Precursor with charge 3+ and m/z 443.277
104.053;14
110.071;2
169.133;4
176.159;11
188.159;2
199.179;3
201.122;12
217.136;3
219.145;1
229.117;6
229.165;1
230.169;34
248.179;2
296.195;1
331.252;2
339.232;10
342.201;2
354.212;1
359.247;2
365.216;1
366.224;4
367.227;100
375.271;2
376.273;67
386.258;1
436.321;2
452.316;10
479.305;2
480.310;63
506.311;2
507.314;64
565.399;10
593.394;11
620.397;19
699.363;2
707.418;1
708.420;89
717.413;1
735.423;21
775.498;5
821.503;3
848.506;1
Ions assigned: 376.273 = y1 | 507.314 = y2 | 620.397 = y3 | 735.423 = y4 | 848.506 = y5 | 367.227 = b1 | 480.310 = b2 | 593.394 = b3 | 708.420 = b4 | 821.503 = b5 | 359.247 = y1-NH3 | 717.413 = y4-H2O | 339.232 = a1 | 452.316 = a2 | 565.399 = a3 | 201.122 = int(LD-CO) | 229.117 = int(LD) | 342.201 = int(LLD) | 104.053 = imm M | 110.071 = imm H | 230.169 = cleaved tag
Top candidate: (tmt)-HLLDLMK(tmt) - 99%
Elemental formula: C55[13C]8H108N12[15N]2O14S
Intensity explained: 91%
Backbone bonds with an ion: 6 of 6
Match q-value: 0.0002
Observed mass: 1326.809 Da

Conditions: Sample: Nematostella vectensis. Sample details: material: decellularized mesoglea (extracellular matrix). Digestion protease: trypsin. What were the spectra measured on? Q Exactive.